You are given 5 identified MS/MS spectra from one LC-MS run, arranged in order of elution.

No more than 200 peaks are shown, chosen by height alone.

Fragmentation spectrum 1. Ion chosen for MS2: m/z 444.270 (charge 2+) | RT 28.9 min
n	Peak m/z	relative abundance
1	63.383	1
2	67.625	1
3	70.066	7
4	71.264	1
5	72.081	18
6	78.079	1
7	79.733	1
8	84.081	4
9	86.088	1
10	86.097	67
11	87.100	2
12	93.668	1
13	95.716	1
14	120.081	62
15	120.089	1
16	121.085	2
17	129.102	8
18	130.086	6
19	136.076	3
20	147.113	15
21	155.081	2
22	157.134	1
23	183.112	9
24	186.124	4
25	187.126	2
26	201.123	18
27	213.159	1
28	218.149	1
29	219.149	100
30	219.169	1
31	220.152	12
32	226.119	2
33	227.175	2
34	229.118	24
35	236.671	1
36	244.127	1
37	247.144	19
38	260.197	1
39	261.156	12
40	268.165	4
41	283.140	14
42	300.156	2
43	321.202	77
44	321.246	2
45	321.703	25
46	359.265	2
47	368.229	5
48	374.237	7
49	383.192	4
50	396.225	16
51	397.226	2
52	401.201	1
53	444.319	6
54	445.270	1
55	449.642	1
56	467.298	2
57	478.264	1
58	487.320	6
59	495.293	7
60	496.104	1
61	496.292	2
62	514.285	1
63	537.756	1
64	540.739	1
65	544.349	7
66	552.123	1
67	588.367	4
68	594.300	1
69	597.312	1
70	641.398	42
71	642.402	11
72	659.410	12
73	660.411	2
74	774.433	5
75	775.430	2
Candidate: FVPGQLVK, good
Labelled peaks:
a2	219.149
y6^2	321.202
imm L/I	86.097
imm F	120.081
y6	641.398
y6^2+i	321.703
b2	247.144
imm V	72.081
PGQL internal	396.225
y1	147.113
PGQ internal	283.140
a2+i	220.152
y6+i	642.402
y1-18	129.102
imm P	70.066
PGQLV internal	495.293
y5	544.349
y4	487.320
y1-17	130.086
imm K-17	84.081
y3	359.265
imm L/I+i	87.100
imm F+i	121.085
PGQLV internal+i	496.292
PGQL internal+i	397.226
PG internal	155.081
LV internal	213.159

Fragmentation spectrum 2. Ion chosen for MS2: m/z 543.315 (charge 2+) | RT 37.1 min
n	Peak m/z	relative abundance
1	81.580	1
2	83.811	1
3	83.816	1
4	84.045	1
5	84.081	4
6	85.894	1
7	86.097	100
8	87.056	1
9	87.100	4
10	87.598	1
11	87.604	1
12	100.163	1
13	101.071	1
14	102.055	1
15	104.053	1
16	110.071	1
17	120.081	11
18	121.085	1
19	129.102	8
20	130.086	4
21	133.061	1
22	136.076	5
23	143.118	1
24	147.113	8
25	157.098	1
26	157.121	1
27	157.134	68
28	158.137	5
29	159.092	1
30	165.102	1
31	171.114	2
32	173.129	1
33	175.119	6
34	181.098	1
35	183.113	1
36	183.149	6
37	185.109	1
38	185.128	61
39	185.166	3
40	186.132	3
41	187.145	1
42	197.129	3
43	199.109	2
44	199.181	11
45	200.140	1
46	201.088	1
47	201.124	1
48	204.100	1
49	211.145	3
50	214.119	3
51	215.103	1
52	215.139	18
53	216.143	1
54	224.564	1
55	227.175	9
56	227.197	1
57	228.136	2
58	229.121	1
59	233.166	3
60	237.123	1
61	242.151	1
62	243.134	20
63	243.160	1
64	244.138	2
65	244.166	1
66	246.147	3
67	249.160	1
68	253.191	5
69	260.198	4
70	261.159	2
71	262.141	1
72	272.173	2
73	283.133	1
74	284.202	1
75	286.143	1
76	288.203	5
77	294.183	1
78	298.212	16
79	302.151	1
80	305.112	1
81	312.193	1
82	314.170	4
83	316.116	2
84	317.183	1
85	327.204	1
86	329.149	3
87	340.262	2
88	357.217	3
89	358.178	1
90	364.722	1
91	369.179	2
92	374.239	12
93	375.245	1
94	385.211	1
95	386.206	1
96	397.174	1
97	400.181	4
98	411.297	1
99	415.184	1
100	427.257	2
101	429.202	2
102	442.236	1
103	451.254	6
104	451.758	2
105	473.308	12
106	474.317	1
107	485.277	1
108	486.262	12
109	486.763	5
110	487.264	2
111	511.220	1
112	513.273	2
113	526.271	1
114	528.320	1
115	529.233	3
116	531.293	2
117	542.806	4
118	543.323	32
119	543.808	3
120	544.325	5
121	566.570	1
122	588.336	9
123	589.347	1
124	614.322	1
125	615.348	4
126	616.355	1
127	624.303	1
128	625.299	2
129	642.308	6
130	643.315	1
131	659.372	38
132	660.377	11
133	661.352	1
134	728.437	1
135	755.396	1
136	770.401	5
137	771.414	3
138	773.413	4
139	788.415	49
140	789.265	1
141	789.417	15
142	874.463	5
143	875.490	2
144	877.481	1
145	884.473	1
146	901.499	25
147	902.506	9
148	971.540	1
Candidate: ALIEADVNIK, firm
Labelled peaks:
imm L/I	86.097
a2	157.134
b2	185.128
y7	788.415
y6	659.372
y8	901.499
IE internal	243.134
IE-28 internal	215.139
b3	298.212
y7+i	789.417
y3	374.239
y4	473.308
y6+i	660.377
LI-28 internal	199.181
LI internal	227.175
y8+i	902.506
y5	588.336
y1-18	129.102
y1	147.113
y8^2	451.254
y7-18	770.401
a2+i	158.137
IEA internal	314.170
ADVN internal	400.181
imm L/I+i	87.100
y1-17	130.086
y2	260.198
imm K-17	84.081
y3-17	357.217
b2+i	186.132
DVN internal	329.149
VN internal	214.119
IE internal+i	244.138
y8^2+i	451.758
EAD internal	316.116
b4	427.257
NI internal	228.136
NI-28 internal	200.140
imm E-18	84.045
y3+i	375.245
EA internal	201.088
EADV internal	415.184
imm N	87.056
y8-17	884.473
imm E	102.055
DV internal	215.103
IE-28 internal+i	216.143
VNI internal	327.204

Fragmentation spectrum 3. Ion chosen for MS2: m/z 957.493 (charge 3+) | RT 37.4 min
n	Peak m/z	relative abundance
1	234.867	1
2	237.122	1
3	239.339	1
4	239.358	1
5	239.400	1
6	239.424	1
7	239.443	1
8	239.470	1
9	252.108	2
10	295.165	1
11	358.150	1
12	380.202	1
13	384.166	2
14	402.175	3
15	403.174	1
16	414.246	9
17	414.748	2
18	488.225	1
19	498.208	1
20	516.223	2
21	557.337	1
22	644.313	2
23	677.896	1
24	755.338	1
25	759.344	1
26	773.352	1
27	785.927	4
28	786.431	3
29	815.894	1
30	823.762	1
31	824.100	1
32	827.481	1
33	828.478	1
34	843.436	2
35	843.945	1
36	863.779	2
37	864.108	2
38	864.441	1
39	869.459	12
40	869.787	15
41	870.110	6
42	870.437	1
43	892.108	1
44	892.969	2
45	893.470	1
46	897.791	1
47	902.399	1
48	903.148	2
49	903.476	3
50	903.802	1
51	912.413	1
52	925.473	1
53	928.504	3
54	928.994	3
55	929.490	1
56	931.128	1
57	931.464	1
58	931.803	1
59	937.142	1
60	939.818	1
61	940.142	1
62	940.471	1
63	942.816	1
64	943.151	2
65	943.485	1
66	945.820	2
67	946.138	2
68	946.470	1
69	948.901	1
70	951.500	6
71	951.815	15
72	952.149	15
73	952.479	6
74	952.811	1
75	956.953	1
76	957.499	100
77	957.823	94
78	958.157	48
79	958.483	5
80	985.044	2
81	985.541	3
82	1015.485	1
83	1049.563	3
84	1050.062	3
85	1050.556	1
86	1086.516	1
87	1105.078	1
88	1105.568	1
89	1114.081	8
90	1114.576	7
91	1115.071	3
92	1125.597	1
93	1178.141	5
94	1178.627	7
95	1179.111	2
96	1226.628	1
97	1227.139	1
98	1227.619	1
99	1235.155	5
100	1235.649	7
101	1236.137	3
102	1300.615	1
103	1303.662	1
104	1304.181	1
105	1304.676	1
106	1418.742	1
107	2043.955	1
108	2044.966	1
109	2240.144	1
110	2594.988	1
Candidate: YTHNKEELAVDSEIVSLDNRPVVSR, firm
Labelled peaks:
parent-17^3+i	952.149
y23^3+i	869.787
parent-17^3	951.815
y23^3	869.459
y7^2	414.246
y20^2	1114.081
y22^2+i	1235.649
y20^2+i	1114.576
parent-17^3+2i	952.479
parent-18^3	951.500
y21^2	1178.141
y22^2	1235.155
y14^2	785.927
y19^2+i	1050.062
y19^2	1049.563
y17^2	928.504
b3	402.175
y14^2+i	786.431
y18^2+i	985.541
y20^2+2i	1115.071
y7^2+i	414.748
b4	516.223
y18^2	985.044
b5	644.313
y15^2	843.436
HN internal	252.108
y16^2	892.969
b3-18	384.166
y16^2+i	893.470
y7	827.481
y22-17^2	1226.628
b18	2043.955
b18+i	2044.966
b7	902.399
b8	1015.485
b6-18	755.338
HNK internal	380.202
y19^2+2i	1050.556
y15^2+i	843.945
b6	773.352
y22-17^2+i	1227.139
y5	557.337
b11	1300.615
y20-18^2	1105.078
y12^2	677.896
b9	1086.516
y23^2	1303.662
parent-17^3+3i	952.811
y8-17	925.473
a4	488.225
b4-18	498.208
y7+i	828.478
a2	237.122
b3+i	403.174
y10-17	1125.597

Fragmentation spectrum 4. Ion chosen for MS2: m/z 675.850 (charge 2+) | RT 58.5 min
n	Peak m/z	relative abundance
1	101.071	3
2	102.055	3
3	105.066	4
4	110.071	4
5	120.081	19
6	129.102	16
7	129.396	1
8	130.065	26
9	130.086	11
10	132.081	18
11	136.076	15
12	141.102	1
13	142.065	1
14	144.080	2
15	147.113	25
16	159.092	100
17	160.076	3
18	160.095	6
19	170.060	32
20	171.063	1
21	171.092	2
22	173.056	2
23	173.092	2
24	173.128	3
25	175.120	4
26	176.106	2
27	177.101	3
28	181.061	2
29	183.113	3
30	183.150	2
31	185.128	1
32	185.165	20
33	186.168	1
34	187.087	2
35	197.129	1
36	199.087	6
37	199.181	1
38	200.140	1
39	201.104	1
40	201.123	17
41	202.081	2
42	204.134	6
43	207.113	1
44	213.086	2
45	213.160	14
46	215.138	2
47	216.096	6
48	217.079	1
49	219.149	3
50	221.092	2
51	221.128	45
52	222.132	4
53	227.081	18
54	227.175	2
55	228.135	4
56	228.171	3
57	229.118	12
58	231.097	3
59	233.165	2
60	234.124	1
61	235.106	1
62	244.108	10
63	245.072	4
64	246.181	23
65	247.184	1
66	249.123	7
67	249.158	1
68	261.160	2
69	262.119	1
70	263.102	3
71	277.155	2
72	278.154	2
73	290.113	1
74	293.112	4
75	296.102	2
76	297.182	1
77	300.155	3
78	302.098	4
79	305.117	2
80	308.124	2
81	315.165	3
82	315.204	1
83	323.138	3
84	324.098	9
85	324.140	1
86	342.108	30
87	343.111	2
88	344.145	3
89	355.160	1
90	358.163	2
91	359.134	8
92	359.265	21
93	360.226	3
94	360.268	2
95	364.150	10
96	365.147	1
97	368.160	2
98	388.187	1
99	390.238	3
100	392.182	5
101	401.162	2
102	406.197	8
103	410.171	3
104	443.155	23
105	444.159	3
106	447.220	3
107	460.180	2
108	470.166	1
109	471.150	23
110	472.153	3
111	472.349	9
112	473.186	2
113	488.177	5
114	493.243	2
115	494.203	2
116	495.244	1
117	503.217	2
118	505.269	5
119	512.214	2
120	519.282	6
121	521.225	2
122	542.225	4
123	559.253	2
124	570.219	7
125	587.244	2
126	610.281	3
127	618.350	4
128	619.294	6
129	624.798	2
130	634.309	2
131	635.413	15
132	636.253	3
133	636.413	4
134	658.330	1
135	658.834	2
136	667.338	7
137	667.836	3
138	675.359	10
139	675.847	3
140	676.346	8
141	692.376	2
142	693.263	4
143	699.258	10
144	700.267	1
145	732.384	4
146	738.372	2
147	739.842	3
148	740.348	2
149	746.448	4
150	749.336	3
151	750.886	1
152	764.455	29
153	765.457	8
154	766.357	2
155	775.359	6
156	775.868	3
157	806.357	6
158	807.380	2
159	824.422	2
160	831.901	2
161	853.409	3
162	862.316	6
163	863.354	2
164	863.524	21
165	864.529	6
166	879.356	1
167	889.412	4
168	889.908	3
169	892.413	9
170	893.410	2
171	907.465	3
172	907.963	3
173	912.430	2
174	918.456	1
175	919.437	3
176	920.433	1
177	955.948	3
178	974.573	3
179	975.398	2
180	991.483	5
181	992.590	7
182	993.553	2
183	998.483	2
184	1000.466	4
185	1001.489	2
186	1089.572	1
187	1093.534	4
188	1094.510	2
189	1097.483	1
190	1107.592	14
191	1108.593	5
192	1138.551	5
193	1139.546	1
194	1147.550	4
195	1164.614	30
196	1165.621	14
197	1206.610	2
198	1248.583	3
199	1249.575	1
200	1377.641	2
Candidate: WGDEVEYIIVK, firm
Labelled peaks:
imm W	159.092
y10	1164.614
y6	764.455
y1	147.113
y2	246.181
y7	863.524
y3	359.265
y1-18	129.102
y5	635.413
imm Y	136.076
y9	1107.592
y10+i	1165.621
y1-17	130.086
b2	244.108
y4	472.349
EYI internal	406.197
y6+i	765.457
b3	359.134
parent-17^2	667.338
y7+i	864.529
imm W+i	160.095
EYII internal	519.282
VEYI internal	505.269
b4	488.177
y9+i	1108.593
VEY internal	392.182
GDE internal	302.098
y5+i	636.413
y6-18	746.448
parent^2	675.847
parent-17^2+i	667.836
imm E	102.055
y2-18	228.171
YII internal	390.238
DEV internal	344.145
EVEY internal	521.225
a5	559.253
a4	460.180
DEVE internal	473.186
b5	587.244
EVE internal	358.163
y3+i	360.268
b7	879.356
b4-18	470.166
y2+i	247.184
EYI-18 internal	388.187
Probable co-eluting peptide: TFDLATETFFDKYNEGK [z=3] - y2 204.134, b2 249.123, b3 364.150, y4 447.220, y5 610.281, y7 853.409, y8 1000.466, y10 1248.583

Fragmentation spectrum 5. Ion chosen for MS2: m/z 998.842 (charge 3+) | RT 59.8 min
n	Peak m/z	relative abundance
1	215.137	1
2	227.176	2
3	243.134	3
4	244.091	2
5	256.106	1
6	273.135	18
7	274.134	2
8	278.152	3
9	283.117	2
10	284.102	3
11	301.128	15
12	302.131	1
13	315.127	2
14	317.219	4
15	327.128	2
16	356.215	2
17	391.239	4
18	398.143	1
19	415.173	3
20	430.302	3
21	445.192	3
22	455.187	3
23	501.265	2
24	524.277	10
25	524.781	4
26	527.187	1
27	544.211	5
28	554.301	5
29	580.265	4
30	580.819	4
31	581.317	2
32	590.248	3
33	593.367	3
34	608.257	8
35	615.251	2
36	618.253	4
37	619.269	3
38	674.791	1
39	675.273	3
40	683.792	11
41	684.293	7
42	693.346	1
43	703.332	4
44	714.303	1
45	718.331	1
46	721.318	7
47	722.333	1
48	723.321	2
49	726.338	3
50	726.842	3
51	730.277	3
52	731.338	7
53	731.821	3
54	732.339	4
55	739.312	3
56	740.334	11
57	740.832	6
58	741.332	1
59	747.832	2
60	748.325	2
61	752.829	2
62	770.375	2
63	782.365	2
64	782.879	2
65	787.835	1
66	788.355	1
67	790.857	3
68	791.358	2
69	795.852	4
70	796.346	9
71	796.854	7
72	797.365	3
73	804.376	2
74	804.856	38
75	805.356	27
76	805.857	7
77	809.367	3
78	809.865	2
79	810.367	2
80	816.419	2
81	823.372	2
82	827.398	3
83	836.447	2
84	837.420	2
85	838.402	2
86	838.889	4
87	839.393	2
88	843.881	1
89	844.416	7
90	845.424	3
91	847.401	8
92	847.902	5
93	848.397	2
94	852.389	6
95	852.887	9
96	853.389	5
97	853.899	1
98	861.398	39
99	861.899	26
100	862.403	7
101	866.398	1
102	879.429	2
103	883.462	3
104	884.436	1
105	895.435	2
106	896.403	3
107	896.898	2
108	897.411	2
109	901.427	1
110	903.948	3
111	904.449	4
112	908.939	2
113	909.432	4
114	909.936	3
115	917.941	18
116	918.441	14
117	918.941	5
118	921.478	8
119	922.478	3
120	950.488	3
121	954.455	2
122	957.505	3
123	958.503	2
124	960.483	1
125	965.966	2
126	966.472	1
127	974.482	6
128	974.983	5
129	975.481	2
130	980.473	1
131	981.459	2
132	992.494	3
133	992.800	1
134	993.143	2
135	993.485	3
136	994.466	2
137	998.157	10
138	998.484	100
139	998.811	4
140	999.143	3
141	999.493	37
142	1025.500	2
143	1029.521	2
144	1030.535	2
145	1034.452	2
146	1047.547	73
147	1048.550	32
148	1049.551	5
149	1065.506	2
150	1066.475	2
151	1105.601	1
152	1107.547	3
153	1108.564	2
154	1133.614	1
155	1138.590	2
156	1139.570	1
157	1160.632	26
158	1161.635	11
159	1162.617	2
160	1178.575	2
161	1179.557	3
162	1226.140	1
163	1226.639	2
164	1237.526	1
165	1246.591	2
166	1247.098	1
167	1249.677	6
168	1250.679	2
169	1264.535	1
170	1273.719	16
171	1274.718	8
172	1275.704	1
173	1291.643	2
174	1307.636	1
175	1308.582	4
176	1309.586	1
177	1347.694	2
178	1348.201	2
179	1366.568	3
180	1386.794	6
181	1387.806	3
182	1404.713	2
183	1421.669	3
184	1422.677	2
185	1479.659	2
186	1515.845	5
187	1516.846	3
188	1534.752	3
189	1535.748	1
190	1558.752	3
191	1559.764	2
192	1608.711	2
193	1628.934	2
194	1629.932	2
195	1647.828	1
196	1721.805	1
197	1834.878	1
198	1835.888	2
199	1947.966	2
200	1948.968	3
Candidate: NWNEADGKHNAEIEIILPNDQYLLGK, good
Labelled peaks:
y9	1047.547
b15^2	861.398
b14^2	804.856
y9+i	1048.550
b14^2+i	805.356
y10	1160.632
b15^2+i	861.899
b16^2	917.941
a2	273.135
y11	1273.719
b2	301.128
b16^2+i	918.441
y10+i	1161.635
b13^2	740.334
b12^2	683.792
y9^2	524.277
b14-17^2	796.346
b15-17^2	852.887
y11+i	1274.718
b15^2+2i	862.403
b13-18^2	731.338
b14-17^2+i	796.854
b14^2+2i	805.857
b12^2+i	684.293
b13^2+i	740.832
b17^2	974.482
y12	1386.794
b15-18^2	852.389
y9+2i	1049.551
b15-17^2+i	853.389
y13	1515.845
b17^2+i	974.983
b4	544.211
b16^2+2i	918.941
b16-17^2	909.432
y3	317.219
b14-18^2	795.852
y10^2	580.819
y9^2+i	524.781
PNDQY internal	618.253
y13+i	1516.846
b3	415.173
y4	430.302
PNDQ internal	455.187
y8	950.488
y12+i	1387.806
b6	730.277
b13-17^2	731.821
EI internal	243.134
b11^2	619.269
b12	1366.568
b2-17	284.102
b16-17^2+i	909.936
b12-17^2	675.273
y5	593.367
b17+i	1948.968
II internal	227.176
y24^2+i	1348.201
b5	615.251
y24^2	1347.694
PND internal	327.128
IEI internal	356.215
b17^2+2i	975.481
y7	836.447
b17-17^2	965.966
b14	1608.711
y10^2+i	581.317
y22^2+i	1226.639
b13	1479.659
NE internal	244.091
b16+i	1835.888
b2-18	283.117
b17	1947.966
y14+i	1629.932
b9-18	1034.452
y14	1628.934
b16-18^2	908.939
b16	1834.878
b15	1721.805
b2+i	302.131
b12-18^2	674.791
EI-28 internal	215.137
b4-17	527.187
b11	1237.526
b3-17	398.143
y22^2	1226.140
b17-17^2+i	966.472
b13^2+2i	741.332

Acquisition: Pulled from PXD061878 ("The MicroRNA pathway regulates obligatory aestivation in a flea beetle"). Sample origin: Psylliodes chrysocephalus. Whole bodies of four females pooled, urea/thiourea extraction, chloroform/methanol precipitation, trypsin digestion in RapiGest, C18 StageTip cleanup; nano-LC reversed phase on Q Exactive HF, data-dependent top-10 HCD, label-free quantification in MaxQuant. Conditions of this sample: material: whole body, adult females (pool of 4). The peptides result from digestion with trypsin. The fragments were produced by HCD.